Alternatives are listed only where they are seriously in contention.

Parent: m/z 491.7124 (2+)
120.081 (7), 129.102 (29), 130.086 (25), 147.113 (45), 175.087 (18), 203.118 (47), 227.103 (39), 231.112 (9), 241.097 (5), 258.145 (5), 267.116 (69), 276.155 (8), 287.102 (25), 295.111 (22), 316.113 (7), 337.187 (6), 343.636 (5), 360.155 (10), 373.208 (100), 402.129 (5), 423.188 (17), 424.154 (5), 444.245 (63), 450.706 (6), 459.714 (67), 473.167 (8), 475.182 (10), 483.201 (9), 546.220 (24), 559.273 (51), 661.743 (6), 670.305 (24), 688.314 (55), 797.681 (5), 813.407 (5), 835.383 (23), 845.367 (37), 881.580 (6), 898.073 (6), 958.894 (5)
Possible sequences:
  M(+15.99)FEDAPEK (secure)
Modified residues: oxidation on M1; Source protein: Inorganic pyrophosphatase (ppa, A0A2K8U4D5); Residues: 172-179; Organism: Candidatus Thiodictyon; Residues whose order the peaks leave open: none
Fragment annotation: 147.113 y1; 276.155 y2; 373.208 y3; 444.245 y4; 559.273 y5; 688.314 y6; 835.383 y7; 295.111 b2; 424.154 b3; 129.102 y1-H2O; 130.086 y1-NH3; 258.145 y2-H2O; 670.305 y6-H2O; 231.112 b2-CH4SO; 360.155 b3-CH4SO; 475.182 b4-CH4SO; 546.220 b5-CH4SO; 267.116 a2; 459.714 precursor-CH4SO^2; 483.201 precursor-NH3^2; 227.103 int(PE); 316.113 int(EDA); 120.081 immonium F

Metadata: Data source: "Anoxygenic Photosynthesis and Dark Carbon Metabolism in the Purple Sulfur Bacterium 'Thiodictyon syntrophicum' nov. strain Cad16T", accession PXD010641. The sample was taken from Candidatus Thiodictyon syntrophicum str. Cad16. Sample conditions: strain: Cad16T; genome: GCA_002813775.1; material: cells from in situ dialysis bag culture; medium: autotrophic Pfennig's medium II; setting: Lake Cadagno chemocline, in situ. Digestion of the proteins employed trypsin. MS2 spectra: HCD, acquired on Q Exactive.